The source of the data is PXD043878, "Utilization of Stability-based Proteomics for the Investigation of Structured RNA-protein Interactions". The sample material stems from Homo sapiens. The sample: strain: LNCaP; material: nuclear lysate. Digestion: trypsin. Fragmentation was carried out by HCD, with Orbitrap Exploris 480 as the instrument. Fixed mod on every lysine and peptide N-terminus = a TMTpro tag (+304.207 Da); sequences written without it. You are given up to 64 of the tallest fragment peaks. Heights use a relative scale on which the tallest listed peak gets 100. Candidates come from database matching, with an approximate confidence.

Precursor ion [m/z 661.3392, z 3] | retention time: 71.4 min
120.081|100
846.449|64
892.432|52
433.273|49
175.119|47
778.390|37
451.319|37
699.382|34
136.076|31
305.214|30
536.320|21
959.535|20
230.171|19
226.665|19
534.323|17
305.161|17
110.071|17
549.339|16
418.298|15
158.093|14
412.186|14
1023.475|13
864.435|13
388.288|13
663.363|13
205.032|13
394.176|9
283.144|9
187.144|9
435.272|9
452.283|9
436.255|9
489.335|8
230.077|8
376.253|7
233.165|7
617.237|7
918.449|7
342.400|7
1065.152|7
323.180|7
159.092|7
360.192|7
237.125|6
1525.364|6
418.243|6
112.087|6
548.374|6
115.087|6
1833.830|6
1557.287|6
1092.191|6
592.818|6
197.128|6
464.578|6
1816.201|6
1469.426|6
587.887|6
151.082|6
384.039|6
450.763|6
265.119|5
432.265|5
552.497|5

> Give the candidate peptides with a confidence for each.
QTEDNMLFYTIFR - confident, 99%

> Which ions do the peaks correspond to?
- y1, 175.12
- y3, 435.27
- y4, 536.32
- y5, 699.38
- y6, 846.45
- y7, 959.54
- b1, 433.27
- b2, 534.32
- b3, 663.36
- b4, 778.39
- b5, 892.43
- b6, 1023.48
- y1-NH3, 158.09
- y2-NH3, 305.16
- y3-NH3, 418.24
- a5, 864.44
- internal DN, 230.08
- internal YT-CO, 237.13
- internal YT, 265.12
- internal FYT-H2O, 394.18
- internal FYT, 412.19
- Imm-R-NH3, 112.09
- Imm-F, 120.08
- Imm-Y, 136.08
- intact tag, 305.21

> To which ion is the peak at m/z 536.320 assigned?
For m/z 536.320, the assignment is y4: the last 4 residues (TIFR), charge 1+.

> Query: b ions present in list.
b1, b2, b3, b4, b5 and b6.

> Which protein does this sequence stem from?
Regulator of MON1-CCZ1 complex (RMC1, Q96DM3), residues 602 to 614.